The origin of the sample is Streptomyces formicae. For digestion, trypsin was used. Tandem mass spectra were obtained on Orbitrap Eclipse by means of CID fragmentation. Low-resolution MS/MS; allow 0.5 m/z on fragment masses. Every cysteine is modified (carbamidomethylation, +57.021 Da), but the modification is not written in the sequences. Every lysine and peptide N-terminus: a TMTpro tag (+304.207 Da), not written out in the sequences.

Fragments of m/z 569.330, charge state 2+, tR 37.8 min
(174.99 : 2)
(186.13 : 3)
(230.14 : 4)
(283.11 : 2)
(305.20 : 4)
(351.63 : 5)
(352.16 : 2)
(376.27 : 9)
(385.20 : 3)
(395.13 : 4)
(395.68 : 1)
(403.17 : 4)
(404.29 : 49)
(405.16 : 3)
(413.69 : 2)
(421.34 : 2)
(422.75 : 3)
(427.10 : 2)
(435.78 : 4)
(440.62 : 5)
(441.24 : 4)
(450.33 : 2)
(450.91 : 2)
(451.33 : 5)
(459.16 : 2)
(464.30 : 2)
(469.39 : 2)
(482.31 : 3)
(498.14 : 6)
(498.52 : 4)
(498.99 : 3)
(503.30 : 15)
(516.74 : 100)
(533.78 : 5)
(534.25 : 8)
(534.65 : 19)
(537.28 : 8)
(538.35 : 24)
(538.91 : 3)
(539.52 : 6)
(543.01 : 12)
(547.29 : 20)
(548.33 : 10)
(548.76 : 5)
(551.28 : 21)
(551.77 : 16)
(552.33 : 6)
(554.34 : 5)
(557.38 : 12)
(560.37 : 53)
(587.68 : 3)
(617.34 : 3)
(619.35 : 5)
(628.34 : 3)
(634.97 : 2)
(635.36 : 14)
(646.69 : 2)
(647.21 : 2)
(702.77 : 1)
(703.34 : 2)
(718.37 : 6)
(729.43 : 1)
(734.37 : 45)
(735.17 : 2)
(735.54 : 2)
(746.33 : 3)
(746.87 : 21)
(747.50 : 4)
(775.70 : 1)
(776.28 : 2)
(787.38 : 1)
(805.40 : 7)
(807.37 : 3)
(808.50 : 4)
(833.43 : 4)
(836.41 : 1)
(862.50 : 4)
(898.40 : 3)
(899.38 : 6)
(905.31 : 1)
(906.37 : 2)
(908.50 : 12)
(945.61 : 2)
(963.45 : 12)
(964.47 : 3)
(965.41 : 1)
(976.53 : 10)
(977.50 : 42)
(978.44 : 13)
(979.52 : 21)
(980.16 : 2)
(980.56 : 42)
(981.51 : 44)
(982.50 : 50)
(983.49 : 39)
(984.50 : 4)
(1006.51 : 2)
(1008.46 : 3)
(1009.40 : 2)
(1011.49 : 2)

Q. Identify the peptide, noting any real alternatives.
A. VVGGTSGTR
Match probability: 0.99

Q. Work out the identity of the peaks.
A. {"376.27": "a1", "403.17": "y4-NH3", "404.29": "b1", "405.16": "b1 iso1", "503.30": "b2", "635.36": "y7", "718.37": "b5", "734.37": "y8", "805.40": "b6", "862.50": "b7", "963.45": "b8", "964.47": "b8 iso1"}

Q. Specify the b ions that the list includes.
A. b1, b2, b5, b6, b7 and b8.

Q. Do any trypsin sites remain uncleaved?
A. It has none.

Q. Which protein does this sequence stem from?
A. Alpha,alpha-trehalose-phosphate synthase [UDP-forming] (KY5_3675, A0A291QB44), residues 224 to 232.